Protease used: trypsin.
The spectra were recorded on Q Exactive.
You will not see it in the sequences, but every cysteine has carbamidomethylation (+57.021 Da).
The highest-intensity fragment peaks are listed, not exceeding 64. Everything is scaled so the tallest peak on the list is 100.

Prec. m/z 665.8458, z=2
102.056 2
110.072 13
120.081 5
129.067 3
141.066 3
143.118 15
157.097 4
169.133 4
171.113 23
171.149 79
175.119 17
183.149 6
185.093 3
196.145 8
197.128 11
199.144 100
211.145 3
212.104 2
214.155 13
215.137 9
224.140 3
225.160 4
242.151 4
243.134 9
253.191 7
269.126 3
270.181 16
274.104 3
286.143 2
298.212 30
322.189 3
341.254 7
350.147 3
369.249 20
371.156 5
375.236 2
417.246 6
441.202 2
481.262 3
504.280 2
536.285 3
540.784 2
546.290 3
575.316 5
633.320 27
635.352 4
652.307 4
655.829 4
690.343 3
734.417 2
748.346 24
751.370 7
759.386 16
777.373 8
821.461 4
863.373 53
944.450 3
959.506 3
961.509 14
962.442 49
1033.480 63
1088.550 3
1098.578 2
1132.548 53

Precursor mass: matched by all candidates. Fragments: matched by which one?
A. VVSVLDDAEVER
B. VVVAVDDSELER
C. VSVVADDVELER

B, namely VVVAVDDSELER. Matched b and y fragment ions: 3 for A, 12 for B and 3 for C.

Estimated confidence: 0.99
Peaks accounted for: 175.12 [y1], 417.25 [y3], 546.29 [y4], 633.32 [y5], 748.35 [y6], 863.37 [y7], 962.44 [y8], 1033.48 [y9], 1132.55 [y10], 199.14 [b2], 298.21 [b3], 369.25 [b4], 171.15 [a2], 341.25 [a4], 143.12 [internal-VA-CO], 171.11 [internal-VA], 215.14 [internal-EL-CO], 243.13 [internal-EL], 270.18 [internal-VVA], 102.06 [imm(E)]
Likely co-fragmented peptide: GDLIHVVSPNGQSDAEISR, charge 3, m/z 665.34; its peaks: 375.24 [y3], 504.28 [y4], 536.29 [b5], 575.32 [y5], 635.35 [b6], 690.34 [y6], 734.42 [b7], 777.37 [y7]